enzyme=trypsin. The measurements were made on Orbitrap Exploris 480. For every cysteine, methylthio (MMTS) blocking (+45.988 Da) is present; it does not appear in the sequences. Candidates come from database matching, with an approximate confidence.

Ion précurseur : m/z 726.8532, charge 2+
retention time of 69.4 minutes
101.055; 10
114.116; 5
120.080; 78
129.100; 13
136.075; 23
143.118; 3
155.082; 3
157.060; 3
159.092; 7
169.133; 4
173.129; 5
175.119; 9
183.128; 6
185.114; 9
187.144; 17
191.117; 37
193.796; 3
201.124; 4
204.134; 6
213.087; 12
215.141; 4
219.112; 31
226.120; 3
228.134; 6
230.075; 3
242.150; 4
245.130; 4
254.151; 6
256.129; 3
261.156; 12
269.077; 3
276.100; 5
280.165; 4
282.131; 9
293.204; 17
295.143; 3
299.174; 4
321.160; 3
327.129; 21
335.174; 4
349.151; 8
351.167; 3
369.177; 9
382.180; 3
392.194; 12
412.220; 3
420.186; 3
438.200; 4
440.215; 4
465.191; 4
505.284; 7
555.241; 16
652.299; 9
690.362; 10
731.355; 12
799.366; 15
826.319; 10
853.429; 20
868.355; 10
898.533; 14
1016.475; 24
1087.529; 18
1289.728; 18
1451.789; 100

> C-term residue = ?
Lysine, i.e. K.

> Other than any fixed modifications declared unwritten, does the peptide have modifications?
No modifications to list.

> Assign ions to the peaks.
261.16 y2, 392.19 y3, 505.28 y4, 690.36 y6, 853.43 y7, 1016.48 y8, 1087.53 y9, 219.11 b2, 191.12 a2, 299.17 internal-NAL, 349.15 internal-YNA, 120.08 imm(F), 136.08 imm(Y)

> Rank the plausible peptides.
AFFAYYNALMNK
P(correct): 0.99
Not ruled out: none

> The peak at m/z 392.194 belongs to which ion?
mz=392.194; ion=y3; description=the last 3 residues (MNK), charge 1+